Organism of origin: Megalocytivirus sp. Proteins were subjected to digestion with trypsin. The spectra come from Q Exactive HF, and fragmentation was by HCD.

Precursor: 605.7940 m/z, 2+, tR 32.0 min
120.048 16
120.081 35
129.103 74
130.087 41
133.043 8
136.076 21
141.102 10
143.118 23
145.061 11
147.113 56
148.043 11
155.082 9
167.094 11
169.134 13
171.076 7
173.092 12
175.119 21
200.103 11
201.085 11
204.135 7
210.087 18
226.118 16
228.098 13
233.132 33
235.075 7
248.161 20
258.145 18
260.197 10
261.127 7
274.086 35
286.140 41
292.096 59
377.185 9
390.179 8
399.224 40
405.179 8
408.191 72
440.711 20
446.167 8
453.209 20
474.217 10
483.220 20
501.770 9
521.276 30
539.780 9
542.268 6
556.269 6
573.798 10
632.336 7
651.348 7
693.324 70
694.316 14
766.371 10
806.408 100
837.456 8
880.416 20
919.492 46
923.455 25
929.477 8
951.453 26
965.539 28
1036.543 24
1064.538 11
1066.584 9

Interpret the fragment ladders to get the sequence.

The precursor m/z of 605.7940 at charge 2+ translates to a neutral mass of 1209.573 Da.

y ladder (C-terminus first), start = water + proton (19.018):
y1 147.113: +128.095 = K
y2 248.161: +101.048 = T
y3 408.191: +160.030 = C(+57.02)
y4 521.276: +113.085 = L/I
y5 693.324: +172.048 = D(+57.02)
y6 806.408: +113.084 = L/I
y7 919.492: +113.084 = L/I
MH+ minus the last y ion: 291.09 = a gap that could be C(+57.02) + M

b ions in order from the N-terminus, measured from a proton (1.007):
b2 145.061: +144.054 = a gap that could be G + S
b3 292.096: +147.035 = M(+15.99)
b4 405.179: +113.083 = L/I

Sequence with mass gaps: (144.054 Da)M(+15.99)LLD(+57.02)LC(+57.02)TK. L = Leu or Ile.

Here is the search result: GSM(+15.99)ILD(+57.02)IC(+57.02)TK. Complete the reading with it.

144.054 Da is GS, whose residues add up to 144.053.
Peptide mass: 1209.573 Da (calculated).

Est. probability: 0.90
Identified fragments: 129.103 (y1-H2O); 130.087 (y1-NH3); 133.043 (imm. C(cam)); 145.061 (b2); 147.113 (y1); 228.098 (b3-CH4SO); 233.132 (M(+15.99)I-CO internal); 235.075 (SM(+15.99) internal); 248.161 (y2); 258.145 (LD(+57.02)-CO internal); 261.127 (M(+15.99)I internal); 274.086 (b3-H2O); 286.140 (LD(+57.02) internal); 292.096 (b3); 377.185 (a4); 390.179 (y3-H2O); 399.224 (ILD(+57.02) internal); 405.179 (b4); 408.191 (y3); 446.167 (D(+57.02)IC(+57.02) internal); 521.276 (y4); 573.798 (p-CH4SO(2+)); 693.324 (y5); 806.408 (y6); 919.492 (y7)